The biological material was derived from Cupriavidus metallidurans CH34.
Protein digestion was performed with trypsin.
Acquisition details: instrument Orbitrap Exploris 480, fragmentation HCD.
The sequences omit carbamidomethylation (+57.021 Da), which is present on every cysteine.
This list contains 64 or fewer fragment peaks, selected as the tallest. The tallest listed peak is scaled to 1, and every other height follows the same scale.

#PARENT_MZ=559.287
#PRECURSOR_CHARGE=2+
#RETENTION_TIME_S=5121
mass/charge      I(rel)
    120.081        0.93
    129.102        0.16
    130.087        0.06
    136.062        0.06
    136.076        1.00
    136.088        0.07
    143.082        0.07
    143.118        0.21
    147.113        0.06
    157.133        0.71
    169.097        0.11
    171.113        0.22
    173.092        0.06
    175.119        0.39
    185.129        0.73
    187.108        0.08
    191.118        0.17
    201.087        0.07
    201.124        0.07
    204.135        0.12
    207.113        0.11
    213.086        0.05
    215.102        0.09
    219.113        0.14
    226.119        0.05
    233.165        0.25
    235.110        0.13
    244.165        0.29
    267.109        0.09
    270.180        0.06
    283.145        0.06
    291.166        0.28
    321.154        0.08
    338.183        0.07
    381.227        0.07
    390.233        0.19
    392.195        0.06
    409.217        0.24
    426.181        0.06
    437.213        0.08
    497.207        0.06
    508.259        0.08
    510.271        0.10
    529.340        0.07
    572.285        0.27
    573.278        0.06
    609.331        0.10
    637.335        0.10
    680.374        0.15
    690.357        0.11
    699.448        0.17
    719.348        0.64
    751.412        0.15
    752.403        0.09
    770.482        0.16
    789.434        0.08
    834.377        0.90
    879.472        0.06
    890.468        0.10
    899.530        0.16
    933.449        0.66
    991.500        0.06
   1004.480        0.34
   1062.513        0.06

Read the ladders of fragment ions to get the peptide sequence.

The 2+ precursor ion, m/z 559.287, has neutral mass 1116.559 Da.

Starting from water plus a proton (19.018), the y series reads from the C-terminus:
y1 175.119: +156.101 = R
y2 338.183: +163.064 = Y
y3 409.217: +71.034 = A
y4 572.285: +163.068 = Y
y5 719.348: +147.063 = F
y6 834.377: +115.029 = D
y7 933.449: +99.072 = V
y8 1004.480: +71.031 = A
MH+ - last y ion: 113.09 = L/I

The assignment is LAVDFYAYR, and calculation gives its mass as 1116.560 Da. These steps cannot tell L from I.

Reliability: 0.99
Marked peaks:
120.081,imm F
136.076,imm Y
143.118,internal AV-CO
157.133,a2
171.113,internal AV
175.119,y1
185.129,b2
187.108,internal VD-CO
207.113,internal YA-CO
215.102,internal VD
235.110,internal YA
321.154,y2-NH3
338.183,y2
392.195,y3-NH3
409.217,y3
497.207,internal DFYA
572.285,y4
719.348,y5
834.377,y6
933.449,y7
1004.480,y8
Probable second peptide in the scan: LFTEGIHVPAGEAYAAVEHPK/4 at m/z 559.79, with y1 147.113, y2 244.165, y3 381.227, y4 510.271, y6 680.374, y7 751.412